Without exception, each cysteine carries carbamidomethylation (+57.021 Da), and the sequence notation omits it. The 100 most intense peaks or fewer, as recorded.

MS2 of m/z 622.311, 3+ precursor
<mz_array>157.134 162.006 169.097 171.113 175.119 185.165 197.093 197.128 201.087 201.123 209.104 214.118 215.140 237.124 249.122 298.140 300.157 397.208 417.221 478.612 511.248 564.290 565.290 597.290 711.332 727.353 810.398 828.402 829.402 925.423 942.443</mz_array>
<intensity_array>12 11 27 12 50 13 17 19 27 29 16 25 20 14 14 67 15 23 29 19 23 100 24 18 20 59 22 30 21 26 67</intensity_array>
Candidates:
- VNPAEVAEINTYFQNR (confidence 99%)
Formula: C82H125N23O27
Calculated mass: 1863.9115 Da
Share of listed intensity explained: 78%
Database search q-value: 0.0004
Source protein: Uncharacterized protein (THAPSDRAFT_25182, B8LCU9)
Stretches of unproven order: V1-N2, P3-E5, V6-E8, Q14-N15
Assigned peaks:
ion	m/z
internal PA	169.097
internal VA	171.113
y1	175.119
b2-NH3	197.093
internal AE	201.087
b2	214.118
internal PAE	298.140
internal AEV	300.157
internal PAEV	397.208
y3	417.221
b5	511.248
y4	564.290
y4 M+1	565.290
internal PAEVAE	597.290
y5	727.353
b8	810.398
y6	828.402
y6 M+1	829.402
y7-NH3	925.423
y7	942.443

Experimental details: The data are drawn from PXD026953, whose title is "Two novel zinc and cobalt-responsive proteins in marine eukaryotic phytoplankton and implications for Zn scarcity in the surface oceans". Experimental condition: organism: Thalassiosira pseudonana; strain: CCMP1335; material: whole cells; treatment: cobalt added (no zinc); time: log phase; medium: EDTA-buffered trace metal seawater medium. The enzyme used for digestion was trypsin. Mass spectrometer used: Q Exactive.